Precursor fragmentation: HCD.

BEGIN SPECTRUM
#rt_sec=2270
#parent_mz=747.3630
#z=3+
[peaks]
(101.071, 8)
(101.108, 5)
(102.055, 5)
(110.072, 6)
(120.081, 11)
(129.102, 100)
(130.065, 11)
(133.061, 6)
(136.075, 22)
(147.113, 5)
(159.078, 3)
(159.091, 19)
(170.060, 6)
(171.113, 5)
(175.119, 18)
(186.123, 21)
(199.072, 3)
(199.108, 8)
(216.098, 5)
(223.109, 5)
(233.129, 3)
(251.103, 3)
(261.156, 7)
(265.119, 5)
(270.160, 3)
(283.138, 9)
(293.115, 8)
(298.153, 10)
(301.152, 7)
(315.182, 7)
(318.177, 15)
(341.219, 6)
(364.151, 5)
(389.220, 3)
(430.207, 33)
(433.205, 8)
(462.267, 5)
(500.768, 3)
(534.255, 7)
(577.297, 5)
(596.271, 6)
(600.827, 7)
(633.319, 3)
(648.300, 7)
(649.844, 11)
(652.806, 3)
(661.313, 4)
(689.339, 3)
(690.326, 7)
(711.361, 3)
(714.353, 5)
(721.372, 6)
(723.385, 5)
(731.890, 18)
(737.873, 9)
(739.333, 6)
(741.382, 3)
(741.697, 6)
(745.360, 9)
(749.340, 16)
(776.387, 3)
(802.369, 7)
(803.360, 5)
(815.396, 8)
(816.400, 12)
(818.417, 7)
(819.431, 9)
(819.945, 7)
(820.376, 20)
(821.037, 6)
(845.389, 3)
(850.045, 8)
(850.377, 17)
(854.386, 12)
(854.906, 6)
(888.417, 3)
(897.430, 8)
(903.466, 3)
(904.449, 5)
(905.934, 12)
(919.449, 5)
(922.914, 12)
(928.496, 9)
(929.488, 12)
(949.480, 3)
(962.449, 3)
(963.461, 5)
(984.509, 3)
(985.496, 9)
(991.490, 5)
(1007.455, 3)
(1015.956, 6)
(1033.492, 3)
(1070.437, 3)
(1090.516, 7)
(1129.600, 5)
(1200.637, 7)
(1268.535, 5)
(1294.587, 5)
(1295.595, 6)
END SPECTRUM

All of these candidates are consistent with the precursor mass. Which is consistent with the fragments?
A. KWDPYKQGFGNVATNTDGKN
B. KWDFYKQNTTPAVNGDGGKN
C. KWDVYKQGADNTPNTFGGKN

Choice A, KWDPYKQGFGNVATNTDGKN. In terms of matched b and y ions, the counts are 20 for A, 7 for B and 7 for C.

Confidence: 99%
Fragment matches: {"b3": 430.207, "imm(Y)": 136.075, "y8": 820.376, "imm(W)": 159.091, "y7": 749.340, "y3": 318.177, "y17^2": 905.934, "imm(F)": 120.081, "b2-17": 298.153, "b13-17^2": 737.873, "b8-18": 985.496, "y17-17^2": 897.430, "imm(Q)": 101.071, "y4": 433.205, "b5": 690.326, "y3-17": 301.152, "y11": 1090.516, "y6": 648.300, "y8-18": 802.369, "y2": 261.156, "b2": 315.182, "y5": 534.255, "b6": 818.417, "prec-17^3": 741.697, "y13 13C": 1295.595, "y1": 133.061, "int(PYKQGF)": 721.372, "y18^2": 963.461, "y9": 919.449, "y13": 1294.587, "y8-17": 803.360, "b16^2": 904.449, "a1": 101.108, "b11^2": 661.313, "y10": 1033.492, "b15-17^2": 845.389, "b11-17^2": 652.806, "int(PYK)": 389.220}